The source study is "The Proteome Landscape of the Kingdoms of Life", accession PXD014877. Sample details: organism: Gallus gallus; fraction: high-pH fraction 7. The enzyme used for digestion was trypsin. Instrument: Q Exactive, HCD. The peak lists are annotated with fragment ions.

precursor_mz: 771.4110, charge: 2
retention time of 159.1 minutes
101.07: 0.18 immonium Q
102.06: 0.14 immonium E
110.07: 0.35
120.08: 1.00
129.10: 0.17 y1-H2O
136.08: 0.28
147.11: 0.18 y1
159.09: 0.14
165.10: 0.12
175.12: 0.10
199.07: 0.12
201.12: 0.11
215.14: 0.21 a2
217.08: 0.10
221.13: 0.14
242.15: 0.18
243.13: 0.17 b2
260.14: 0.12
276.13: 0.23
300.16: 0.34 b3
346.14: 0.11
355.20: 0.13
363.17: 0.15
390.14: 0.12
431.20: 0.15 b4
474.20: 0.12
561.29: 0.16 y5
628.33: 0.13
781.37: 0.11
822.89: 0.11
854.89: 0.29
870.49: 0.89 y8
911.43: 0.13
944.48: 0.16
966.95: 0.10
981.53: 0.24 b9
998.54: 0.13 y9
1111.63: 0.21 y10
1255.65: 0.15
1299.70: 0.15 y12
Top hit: LEGMLQPLVEDGLK
Confidence in the match: very likely, 90%
Also possible: none in contention
Elemental formula: C68H116N16O22S; Precursor mass error: -6.2 ppm; Bond coverage: 7 of 13; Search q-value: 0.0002; Taxon: Gallus gallus; Precursor neutral mass: 1540.807 Da